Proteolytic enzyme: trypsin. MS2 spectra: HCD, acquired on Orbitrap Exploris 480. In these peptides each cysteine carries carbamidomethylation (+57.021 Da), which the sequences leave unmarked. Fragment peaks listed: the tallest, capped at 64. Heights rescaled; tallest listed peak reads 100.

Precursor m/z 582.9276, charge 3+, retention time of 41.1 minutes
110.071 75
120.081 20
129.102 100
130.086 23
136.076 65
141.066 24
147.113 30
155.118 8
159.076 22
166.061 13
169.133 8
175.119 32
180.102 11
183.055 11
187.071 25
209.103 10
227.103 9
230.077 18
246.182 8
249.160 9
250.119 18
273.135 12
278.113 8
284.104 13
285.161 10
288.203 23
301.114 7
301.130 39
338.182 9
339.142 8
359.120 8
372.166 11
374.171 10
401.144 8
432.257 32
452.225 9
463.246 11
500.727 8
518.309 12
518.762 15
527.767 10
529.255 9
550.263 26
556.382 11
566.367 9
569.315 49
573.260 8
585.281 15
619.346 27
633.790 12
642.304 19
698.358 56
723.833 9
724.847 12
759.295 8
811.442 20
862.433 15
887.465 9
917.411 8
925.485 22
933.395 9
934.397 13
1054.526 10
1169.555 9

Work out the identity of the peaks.
175.119 y1 +R, 432.257 y4 +GTV, 569.315 y5 +H, 285.161 y5^2+, 698.358 y6 +E, 811.442 y7 +I, 925.485 y8 +N, 463.246 y8^2+, 1054.526 y9 +E, 527.767 y9^2+, 1169.555 y10 +D, 585.281 y10^2+, 642.304 y11^2+ +N, 723.833 y12^2+ +Y, 187.071 b2 +AD, 301.114 b3 +N, 518.762 y9-H2O^2+, 633.790 y11-NH3^2+, 159.076 a2, 230.077 internal DN, 250.119 internal NY-CO, 278.113 internal NY, 359.120 internal NDE, 110.071 imm(H), 136.076 imm(Y)

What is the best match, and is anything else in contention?
ADNYNDENIEHGTVR
How sure: 99%
Next best: none close
Apparently also in the isolation window: YHAEEEKNEPEFVK, charge 3, m/z 583.61; its peaks: 147.113 y1, 246.182 y2, 301.130 b2, 372.166 b3, 619.346 y5, 759.295 b6, 862.433 y7